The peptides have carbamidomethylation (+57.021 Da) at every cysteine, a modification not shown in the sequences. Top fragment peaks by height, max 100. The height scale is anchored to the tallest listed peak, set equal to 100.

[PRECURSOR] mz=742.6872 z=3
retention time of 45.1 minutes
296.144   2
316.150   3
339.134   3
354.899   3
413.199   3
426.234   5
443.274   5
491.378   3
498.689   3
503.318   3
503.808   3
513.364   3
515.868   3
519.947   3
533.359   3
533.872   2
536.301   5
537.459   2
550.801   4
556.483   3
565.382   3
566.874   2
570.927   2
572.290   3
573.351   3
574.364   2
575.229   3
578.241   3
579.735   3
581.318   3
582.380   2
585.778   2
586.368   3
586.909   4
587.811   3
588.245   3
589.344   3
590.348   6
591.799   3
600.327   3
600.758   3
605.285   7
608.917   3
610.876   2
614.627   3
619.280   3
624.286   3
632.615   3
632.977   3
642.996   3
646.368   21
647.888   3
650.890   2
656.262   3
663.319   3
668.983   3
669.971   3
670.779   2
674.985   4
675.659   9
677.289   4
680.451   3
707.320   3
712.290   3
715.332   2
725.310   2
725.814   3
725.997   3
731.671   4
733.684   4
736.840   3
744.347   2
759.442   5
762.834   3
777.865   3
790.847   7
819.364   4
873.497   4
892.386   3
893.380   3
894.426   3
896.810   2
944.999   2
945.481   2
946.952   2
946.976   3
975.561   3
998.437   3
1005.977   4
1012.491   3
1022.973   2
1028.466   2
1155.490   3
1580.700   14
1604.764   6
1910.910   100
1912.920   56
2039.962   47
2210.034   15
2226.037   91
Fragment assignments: no assignments
Proposed sequence: none found
Precursor neutral mass: 2225.040 Da

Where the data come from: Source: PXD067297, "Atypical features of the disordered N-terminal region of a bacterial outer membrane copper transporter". The origin of the sample is Caulobacter vibrioides NA1000. Sample details: strain: NA1000; medium: PYE. Proteins were digested with trypsin. Analysis was carried out on timsTOF Pro.